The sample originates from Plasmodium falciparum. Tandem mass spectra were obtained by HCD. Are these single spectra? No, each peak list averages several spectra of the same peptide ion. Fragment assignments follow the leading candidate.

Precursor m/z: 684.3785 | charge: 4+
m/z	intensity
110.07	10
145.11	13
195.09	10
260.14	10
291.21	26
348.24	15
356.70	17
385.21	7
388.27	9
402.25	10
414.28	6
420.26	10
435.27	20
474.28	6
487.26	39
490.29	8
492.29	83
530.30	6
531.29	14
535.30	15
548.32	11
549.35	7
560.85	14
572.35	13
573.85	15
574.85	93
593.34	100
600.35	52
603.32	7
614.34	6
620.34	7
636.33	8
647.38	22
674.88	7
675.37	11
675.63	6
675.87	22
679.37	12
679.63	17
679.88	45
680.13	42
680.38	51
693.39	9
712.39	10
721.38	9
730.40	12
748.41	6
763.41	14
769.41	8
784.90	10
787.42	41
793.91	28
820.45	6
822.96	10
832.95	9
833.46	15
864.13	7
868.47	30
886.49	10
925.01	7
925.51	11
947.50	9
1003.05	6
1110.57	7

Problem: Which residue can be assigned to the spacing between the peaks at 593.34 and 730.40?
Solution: The residue mass of histidine (H) is 137.06, which matches the gap of 137.06.

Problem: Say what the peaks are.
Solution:
291.21,y_1 +K(+144.10)
348.24,y_2 +G
435.27,y_3 +S
492.29,y_4 +G
593.34,y_5 +T
730.40,y_6 +H
787.42,y_7 +G
886.49,y_8 +V
793.91,y_15^2
620.34,y_16^3 +K(+144.10)
712.39,y_18^3 +YI
260.14,b_1 +(+144.10)-D
487.26,b_3 +IN
600.35,b_4 +I
763.41,b_5 +Y
574.85,b_7^2 +IK(+144.10)
832.95,b_12^2
868.47,b_13^2 +A
925.01,b_14^2 +L
1003.05,b_16^2 +VG
748.41,b_18^3 +HT
474.28,y_4-18
356.70,y_6-18^2
769.41,y_7-18
385.21,y_7-18^2
784.90,y_15-18^2
572.35,a_4
679.88,prec-18^4
680.13,prec-17^4
195.09,int GH
549.35,int YIK(+144.10)
110.07,imm. H
145.11,intact tag
680.38,prec-17^4 M+1
833.46,b_12^2 M+1
925.51,b_14^2 M+1

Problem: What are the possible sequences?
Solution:
1. (+144.10)-DINIYIK(+144.10)PGTTC(+57.02)ALVGHTGSGK(+144.10)	confident